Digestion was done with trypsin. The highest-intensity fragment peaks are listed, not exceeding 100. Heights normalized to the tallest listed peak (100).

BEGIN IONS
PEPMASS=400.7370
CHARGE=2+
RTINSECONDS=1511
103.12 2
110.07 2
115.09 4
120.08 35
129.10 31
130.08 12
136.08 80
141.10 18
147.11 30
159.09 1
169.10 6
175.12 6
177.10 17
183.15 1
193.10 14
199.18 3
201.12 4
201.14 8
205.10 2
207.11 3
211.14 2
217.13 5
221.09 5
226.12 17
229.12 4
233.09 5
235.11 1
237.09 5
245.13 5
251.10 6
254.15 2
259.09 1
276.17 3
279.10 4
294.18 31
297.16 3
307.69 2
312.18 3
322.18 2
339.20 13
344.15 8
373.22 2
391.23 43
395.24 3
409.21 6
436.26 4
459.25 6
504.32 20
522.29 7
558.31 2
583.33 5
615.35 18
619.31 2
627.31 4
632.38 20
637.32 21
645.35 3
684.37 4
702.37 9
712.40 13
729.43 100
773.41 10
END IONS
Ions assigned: y2 294.18; y3 391.23; y4 504.32; y5 632.38; y6 729.43; b2 169.10; b3 297.16; y2-H2O 276.17; y3-H2O 373.22; y5-NH3 615.35; y6-NH3 712.40; a2 141.10; internal LP-CO 183.15; internal LP 211.14; internal PF-CO 217.13; internal PQ 226.12; internal PF 245.13; internal PQL 339.20; internal PQLP 436.26; internal PQLPF 583.33; Imm-F 120.08
Rank 1: APQLPFK [99%]
Mass error: +0.3 ppm
Bond coverage: 5 of 6
Neutral mass: 799.459 Da
Order not fixed by the main ion series: F6-K7
Looks chimeric with: GFGYAGSVFHR/3 at m/z 399.86, with y1 175.12; b2 205.10; y2 312.18; y3 459.25; y4 558.31; y5 645.35; y6 702.37; y7 773.41